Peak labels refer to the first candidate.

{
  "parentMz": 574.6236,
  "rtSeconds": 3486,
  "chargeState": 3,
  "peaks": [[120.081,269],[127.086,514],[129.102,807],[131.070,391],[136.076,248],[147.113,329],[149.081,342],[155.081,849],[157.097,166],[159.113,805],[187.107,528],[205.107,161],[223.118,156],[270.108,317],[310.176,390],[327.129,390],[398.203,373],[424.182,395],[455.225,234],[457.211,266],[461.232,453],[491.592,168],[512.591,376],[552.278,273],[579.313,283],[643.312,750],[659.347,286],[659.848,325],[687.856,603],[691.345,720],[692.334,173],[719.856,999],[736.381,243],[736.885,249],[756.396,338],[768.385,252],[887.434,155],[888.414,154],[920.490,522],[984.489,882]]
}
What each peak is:
m/z 127.09: internal PG-CO
m/z 129.10: y1-H2O
m/z 136.08: immonium Y
m/z 147.11: y1
m/z 155.08: internal PG
m/z 159.11: a2
m/z 187.11: b2
m/z 270.11: internal PGD
m/z 310.18: y2
m/z 327.13: internal GPGD
m/z 398.20: internal PGDK
m/z 424.18: internal PGPGD
m/z 457.21: y3
m/z 512.59: y14³⁺
m/z 552.28: internal PGPGDK
m/z 579.31: y5-CH4SO
m/z 643.31: y5
m/z 659.35: y12-CH4SO²⁺
m/z 659.85: y12-CH4SO²⁺ isotope
m/z 687.86: y13-CH4SO²⁺
m/z 691.35: y12²⁺
m/z 719.86: y13²⁺
m/z 736.38: y14-CH4SO²⁺
m/z 736.89: y14-CH4SO²⁺ isotope
m/z 756.40: y6
m/z 768.39: y14²⁺
m/z 887.43: y7
m/z 920.49: y8-CH4SO
m/z 984.49: y8
Best candidate: VSPGPGDKPMISVM[Oxidation]YK
Posterior probability: 99%
Chemical formula: C76H124N18O23S2 | Intensity explained: 83% | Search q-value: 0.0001 | Precursor neutral mass: 1720.849 Da

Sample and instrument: This one is from Marchantia polymorpha. The proteins had been digested by trypsin. Fragmentation was carried out by HCD, with Orbitrap Exploris 480 as the instrument.